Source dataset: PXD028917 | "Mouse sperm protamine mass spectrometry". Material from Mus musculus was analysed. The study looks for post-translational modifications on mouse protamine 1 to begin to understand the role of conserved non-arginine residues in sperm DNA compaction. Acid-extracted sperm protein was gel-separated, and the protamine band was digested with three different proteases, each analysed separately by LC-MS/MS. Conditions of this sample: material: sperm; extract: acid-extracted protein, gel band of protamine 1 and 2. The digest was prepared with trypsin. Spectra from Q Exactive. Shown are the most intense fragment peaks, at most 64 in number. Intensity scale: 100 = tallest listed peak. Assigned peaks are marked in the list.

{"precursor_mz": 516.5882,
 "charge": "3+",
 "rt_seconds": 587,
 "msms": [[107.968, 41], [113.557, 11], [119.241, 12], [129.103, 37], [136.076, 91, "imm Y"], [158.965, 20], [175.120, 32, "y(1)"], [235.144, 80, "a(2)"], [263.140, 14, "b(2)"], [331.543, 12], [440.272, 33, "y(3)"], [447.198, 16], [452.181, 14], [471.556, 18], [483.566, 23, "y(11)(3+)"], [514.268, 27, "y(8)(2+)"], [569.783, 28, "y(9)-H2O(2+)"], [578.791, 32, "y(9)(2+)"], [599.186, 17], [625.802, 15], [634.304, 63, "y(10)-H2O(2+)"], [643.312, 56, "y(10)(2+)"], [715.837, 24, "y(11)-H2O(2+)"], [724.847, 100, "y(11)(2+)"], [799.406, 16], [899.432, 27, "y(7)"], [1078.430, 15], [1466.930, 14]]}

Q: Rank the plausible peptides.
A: VYEEKTENDKHR
ID confidence: almost certain